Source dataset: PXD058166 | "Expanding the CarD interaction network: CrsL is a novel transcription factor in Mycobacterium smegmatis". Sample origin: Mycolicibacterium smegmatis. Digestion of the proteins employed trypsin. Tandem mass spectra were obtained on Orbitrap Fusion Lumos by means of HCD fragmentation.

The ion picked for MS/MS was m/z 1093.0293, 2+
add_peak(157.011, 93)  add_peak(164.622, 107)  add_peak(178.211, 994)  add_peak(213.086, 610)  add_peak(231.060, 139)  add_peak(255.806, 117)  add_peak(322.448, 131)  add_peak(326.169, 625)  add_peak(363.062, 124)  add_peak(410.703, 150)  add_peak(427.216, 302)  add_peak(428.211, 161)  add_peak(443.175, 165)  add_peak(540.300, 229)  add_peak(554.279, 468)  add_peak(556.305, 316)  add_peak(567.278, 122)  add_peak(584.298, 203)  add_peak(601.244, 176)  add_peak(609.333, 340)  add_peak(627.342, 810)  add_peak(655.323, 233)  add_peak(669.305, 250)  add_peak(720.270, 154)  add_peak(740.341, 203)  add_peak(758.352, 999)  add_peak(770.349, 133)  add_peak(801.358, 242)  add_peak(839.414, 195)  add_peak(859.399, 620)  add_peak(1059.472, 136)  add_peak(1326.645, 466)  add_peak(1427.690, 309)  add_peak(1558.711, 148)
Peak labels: 758.352 (y7) | 859.399 (y8) | 1558.711 (y15) | 627.342 (b6) | 839.414 (b8) | 1326.645 (b13) | 1427.690 (b14) | 740.341 (y7-H2O) | 609.333 (b6-H2O) | 213.086 (PD internal) | 231.060 (DD internal) | 326.169 (IPD internal) | 427.216 (IPDT internal) | 428.211 (QEGI internal) | 443.175 (PDTE internal) | 554.279 (PDLLD internal) | 601.244 (PDTESA internal) | 669.305 (PDLLDD internal)
Suggested sequence: AKQEGIPDTESAVTPDLLDDA
Chance of being right: 60%
Precursor neutral mass: 2184.044 Da